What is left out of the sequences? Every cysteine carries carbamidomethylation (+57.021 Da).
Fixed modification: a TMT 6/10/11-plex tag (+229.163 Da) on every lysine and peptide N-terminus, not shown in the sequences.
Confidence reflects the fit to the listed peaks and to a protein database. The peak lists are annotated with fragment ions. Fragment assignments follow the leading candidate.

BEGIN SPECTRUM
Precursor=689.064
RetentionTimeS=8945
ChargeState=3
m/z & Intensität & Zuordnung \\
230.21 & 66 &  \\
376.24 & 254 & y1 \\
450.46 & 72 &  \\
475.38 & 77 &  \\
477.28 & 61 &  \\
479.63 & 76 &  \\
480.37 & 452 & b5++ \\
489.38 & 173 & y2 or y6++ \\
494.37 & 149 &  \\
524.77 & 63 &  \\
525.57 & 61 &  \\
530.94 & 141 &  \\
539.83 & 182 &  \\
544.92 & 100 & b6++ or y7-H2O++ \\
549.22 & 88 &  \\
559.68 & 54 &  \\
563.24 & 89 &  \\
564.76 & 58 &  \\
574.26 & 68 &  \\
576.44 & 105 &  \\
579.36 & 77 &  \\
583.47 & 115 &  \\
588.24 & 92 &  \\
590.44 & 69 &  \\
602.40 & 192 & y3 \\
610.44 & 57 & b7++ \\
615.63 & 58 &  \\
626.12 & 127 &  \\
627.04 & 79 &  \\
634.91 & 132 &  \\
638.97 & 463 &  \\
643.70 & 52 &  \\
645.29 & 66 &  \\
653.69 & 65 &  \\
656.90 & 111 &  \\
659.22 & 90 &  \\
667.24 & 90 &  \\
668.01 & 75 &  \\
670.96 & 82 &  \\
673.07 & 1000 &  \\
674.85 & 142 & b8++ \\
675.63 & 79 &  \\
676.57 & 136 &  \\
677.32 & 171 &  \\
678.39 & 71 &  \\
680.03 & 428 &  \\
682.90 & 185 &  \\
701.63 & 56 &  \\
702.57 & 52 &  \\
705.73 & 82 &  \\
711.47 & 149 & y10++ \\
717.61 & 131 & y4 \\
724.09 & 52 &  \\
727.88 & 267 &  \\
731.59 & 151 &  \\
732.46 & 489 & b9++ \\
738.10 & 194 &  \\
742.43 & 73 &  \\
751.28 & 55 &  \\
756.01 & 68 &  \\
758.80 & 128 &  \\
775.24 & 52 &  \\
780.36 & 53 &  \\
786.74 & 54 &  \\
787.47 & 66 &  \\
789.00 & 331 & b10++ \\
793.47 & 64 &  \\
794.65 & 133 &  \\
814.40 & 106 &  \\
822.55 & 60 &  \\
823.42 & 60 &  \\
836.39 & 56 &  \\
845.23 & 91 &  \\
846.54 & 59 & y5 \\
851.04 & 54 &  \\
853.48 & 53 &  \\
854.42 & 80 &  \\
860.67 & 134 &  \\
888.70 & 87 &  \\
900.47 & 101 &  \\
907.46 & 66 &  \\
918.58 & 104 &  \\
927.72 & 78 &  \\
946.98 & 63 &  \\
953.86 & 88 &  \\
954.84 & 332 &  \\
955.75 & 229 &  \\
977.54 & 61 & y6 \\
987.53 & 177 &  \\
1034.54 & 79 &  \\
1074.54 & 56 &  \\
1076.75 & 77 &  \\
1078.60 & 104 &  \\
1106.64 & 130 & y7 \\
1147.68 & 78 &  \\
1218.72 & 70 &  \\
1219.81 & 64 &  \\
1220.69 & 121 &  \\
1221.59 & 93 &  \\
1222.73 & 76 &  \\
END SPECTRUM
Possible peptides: {"GKISDEMEDIIK": "very high, 99%"}
Chemical formula: C82[13C]12H160N17[15N]3O28S
Cleavages seen: 8 of 11
Order not fixed by the main ion series: G1-K2, I3-D5

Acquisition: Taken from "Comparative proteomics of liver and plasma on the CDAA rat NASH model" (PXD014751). Organism: Rattus norvegicus. Conditions of this sample: strain: Han Wistar (RjHan:WI); time: 12 weeks on diet; diet: CDAA and CSAA animals mixed in one TMT plex. Peptides were generated by digestion with trypsin. Instrument and fragmentation method: Orbitrap Fusion Lumos, CID. Expect fragment mass errors of up to 0.5 m/z.